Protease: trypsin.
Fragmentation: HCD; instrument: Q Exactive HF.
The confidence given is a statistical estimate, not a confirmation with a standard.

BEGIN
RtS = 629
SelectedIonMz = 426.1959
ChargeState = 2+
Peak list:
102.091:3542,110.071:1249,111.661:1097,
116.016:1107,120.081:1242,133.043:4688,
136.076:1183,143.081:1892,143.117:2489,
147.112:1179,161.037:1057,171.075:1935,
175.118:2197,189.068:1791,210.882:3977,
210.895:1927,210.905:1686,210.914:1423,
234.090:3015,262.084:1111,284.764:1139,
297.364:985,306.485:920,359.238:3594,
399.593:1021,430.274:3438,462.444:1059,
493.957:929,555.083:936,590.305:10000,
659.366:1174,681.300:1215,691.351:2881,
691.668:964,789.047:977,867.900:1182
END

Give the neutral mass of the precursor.
Neutral mass = 2 × (m/z − 1.00728) = 850.377 Da.

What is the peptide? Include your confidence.
C[Carbamidomethyl]TC[Carbamidomethyl]ALAR
Est. probability: 99%

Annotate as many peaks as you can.
133.04 -> a1, 175.12 -> y1, 234.09 -> a2, 262.08 -> b2, 359.24 -> y3, 430.27 -> y4, 590.31 -> y5, 691.35 -> y6

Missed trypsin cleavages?
Zero missed sites.

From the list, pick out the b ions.
b2.

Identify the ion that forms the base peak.
m/z 590.305 is due to y5, that is, the last 5 residues (CALAR), charge 1+.